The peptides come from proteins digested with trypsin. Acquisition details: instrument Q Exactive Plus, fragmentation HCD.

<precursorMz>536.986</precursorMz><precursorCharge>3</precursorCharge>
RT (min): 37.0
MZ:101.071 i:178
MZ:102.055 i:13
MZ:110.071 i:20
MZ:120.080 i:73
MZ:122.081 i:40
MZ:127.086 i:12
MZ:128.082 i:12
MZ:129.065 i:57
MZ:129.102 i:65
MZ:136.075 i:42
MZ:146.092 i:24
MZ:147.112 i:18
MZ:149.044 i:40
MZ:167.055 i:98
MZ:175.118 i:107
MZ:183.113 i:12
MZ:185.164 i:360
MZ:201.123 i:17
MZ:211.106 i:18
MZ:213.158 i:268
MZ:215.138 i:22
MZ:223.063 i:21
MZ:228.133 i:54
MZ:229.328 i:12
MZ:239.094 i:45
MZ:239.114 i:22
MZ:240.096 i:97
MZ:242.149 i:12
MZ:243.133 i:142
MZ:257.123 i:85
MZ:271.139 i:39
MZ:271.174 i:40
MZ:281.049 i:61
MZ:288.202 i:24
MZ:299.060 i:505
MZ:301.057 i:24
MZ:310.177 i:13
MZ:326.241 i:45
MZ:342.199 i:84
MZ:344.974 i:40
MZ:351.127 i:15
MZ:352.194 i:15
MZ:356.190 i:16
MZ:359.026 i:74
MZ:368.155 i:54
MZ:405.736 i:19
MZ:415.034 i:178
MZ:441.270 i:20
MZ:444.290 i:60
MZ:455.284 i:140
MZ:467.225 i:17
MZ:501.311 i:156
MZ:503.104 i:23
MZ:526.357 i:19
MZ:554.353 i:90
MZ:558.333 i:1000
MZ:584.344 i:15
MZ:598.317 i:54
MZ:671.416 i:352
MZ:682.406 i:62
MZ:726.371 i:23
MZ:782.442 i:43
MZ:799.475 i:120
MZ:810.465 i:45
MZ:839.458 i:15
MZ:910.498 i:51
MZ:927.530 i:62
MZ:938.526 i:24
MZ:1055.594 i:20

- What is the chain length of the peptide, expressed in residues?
  Residues: 15.

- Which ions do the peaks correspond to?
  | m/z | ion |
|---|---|
| 101.07 | imm. Q |
| 102.06 | imm. E |
| 175.12 | y1 |
| 185.16 | a2 |
| 213.16 | b2 |
| 215.14 | internal LE-CO |
| 228.13 | internal VQ |
| 242.15 | internal QL |
| 243.13 | internal LE |
| 257.12 | internal QQ |
| 271.14 | internal GGGV |
| 271.17 | y2-NH3 |
| 288.20 | y2 |
| 326.24 | b3 |
| 342.20 | internal VLE |
| 356.19 | internal VQQ |
| 441.27 | internal VLEV |
| 444.29 | y4 |
| 455.28 | b4 |
| 501.31 | y5 |
| 526.36 | a5 |
| 554.35 | b5 |
| 558.33 | y6 |
| 671.42 | y7 |
| 682.41 | b6 |
| 782.44 | y8-NH3 |
| 799.48 | y8 |
| 810.47 | b7 |
| 910.50 | y9-NH3 |
| 927.53 | y9 |
| 938.53 | b8 |
| 1055.59 | y10 |

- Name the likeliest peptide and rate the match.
  LVLEVQQQLGGGVIR (confidence 0.99)

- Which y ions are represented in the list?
  y1, y2, y4, y5, y6, y7, y8, y9 and y10.

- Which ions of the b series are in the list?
  b2, b3, b4, b5, b6, b7 and b8.

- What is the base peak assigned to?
  Peak m/z 558.333 -> y6: the last 6 residues (GGGVIR), charge 1+.